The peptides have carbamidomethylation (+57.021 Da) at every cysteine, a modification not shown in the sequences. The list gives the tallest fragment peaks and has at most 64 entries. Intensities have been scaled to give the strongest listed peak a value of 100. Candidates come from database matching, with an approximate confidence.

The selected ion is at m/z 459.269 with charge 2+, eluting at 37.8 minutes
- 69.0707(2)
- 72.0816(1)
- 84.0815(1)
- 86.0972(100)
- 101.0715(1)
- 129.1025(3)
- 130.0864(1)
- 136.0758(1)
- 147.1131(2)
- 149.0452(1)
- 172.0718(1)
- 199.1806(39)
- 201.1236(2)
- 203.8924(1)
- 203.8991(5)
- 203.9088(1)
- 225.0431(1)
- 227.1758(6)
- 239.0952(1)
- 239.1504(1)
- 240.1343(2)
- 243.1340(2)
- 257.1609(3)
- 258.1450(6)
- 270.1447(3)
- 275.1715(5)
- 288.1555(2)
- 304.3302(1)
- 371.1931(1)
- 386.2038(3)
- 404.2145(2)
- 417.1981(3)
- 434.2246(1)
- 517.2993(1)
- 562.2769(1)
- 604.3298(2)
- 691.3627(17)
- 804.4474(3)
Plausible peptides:
#1 IISSLEQK [99%]
Modifications: none
Molecular formula: C40H72N10O14
Theoretical neutral mass: 916.5229 Da
Explained intensity: 90%
Bonds covered: 7 of 7
Precursor neutral mass: 916.523 Da
Stretches of unproven order: none
Marked peaks: y1 147.1131, y2 275.1715, y3 404.2145, y4 517.2993, y5 604.3298, y6 691.3627, y7 804.4474, b2 227.1758, y1-18 129.1025, y1-17 130.0864, y2-18 257.1609, y2-17 258.1450, y3-18 386.2038, a2 199.1806, IS internal 201.1236, LE internal 243.1340, ISS-18 internal 270.1447, ISS internal 288.1555, LEQ internal 371.1931, SSLE internal 417.1981, immonium K-17 84.0815, immonium L/I 86.0972, immonium Q 101.0715

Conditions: Protease for the digest: trypsin. Instrument: Q Exactive.